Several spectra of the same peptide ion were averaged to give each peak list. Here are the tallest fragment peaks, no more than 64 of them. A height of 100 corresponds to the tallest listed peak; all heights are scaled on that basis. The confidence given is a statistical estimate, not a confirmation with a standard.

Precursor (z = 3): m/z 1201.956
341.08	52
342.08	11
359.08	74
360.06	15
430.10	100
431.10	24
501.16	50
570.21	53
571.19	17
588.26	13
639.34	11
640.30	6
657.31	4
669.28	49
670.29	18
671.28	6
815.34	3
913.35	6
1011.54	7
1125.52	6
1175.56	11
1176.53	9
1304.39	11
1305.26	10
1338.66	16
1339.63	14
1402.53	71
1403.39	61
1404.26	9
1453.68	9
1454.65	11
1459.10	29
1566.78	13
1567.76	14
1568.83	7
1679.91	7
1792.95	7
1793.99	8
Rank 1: (+42.01)-GSTAAASVLPVSAGSGENLVLILDYGSQ(+0.98)YTHLITR, low; (+42.01)-GSTAAASVLPVSAGSGEN(+0.98)LVLILDYGSQYTHLITR, low
Localization is not certain.
Labelled peaks (top candidate): 341.08 is b(4)-18, 359.08 is b(4), 360.06 is b(4) iso1, 430.10 is b(5), 431.10 is b(5) iso1, 501.16 is b(6), 570.21 is b(7)-18, 571.19 is b(7)-18 iso1, 588.26 is b(7), 639.34 is y(5), 669.28 is b(8)-18 or y(17)^3+, 1125.52 is y(19)^2+, 1176.53 is y(10), 1304.39 is y(24)^2+, 1338.66 is b(16)-17, 1339.63 is y(11), 1402.53 is y(26)^2+, 1454.65 is y(12), 1459.10 is y(27)^2+, 1567.76 is y(13), 1568.83 is y(13) iso1, 1792.95 is b(20)-18

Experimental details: This one is from Zea mays. Fragmentation mode: HCD. MS2 resolution: low (0.5 m/z tolerance).